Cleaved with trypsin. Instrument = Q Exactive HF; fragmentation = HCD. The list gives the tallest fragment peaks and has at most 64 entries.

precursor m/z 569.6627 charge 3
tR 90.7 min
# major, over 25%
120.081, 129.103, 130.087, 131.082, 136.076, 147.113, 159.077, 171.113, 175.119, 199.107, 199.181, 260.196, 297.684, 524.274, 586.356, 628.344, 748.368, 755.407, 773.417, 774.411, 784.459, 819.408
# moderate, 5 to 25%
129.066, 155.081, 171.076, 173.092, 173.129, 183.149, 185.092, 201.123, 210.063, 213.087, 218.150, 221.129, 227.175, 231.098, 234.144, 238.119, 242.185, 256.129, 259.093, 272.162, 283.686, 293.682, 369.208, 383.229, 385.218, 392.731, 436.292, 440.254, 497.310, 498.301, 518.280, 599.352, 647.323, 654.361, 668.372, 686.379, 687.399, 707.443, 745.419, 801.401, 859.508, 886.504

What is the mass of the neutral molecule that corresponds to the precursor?
Multiplying (m/z − 1.00728) by 3 gives a neutral mass of 1705.966 Da.

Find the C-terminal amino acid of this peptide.
Lysine (K)

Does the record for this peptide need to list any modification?
Modifications to report: none.

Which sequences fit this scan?
SAIKPPITDPTPSALAK (high, 99%)

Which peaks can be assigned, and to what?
{"y(6)+": 586.356, "y(1)-H2O+": 129.103, "y(1)+": 147.113, "a(2)+": 131.082, "int. PPITD": 524.274, "b(2)+": 159.077, "y(8)+": 784.459, "b(6)++": 297.684, "y(1)-NH3+": 130.087, "int. PSA": 256.129, "b(15)++": 745.419, "y(8)++": 392.731, "b(4)-NH3+": 383.229, "y(2)+": 218.150, "y(13)++": 654.361, "y(2)-NH3+": 201.123, "b(5)+": 497.310, "y(7)+": 687.399, "y(6)++": 293.682, "int. PSA-H2O": 238.119, "b(7)+": 707.443, "int. IKPP": 436.292, "b(3)+": 272.162, "int. PSALA": 440.254}
Looks chimeric with: DRIITSSLATEEELK [z=3] - y(2)+ 260.196, b(3)+ 385.218, b(4)+ 498.301, y(4)+ 518.280, b(5)+ 599.352, y(5)+ 647.323, b(6)+ 686.379, y(6)+ 748.368, b(7)+ 773.417, y(7)+ 819.408, b(8)+ 886.504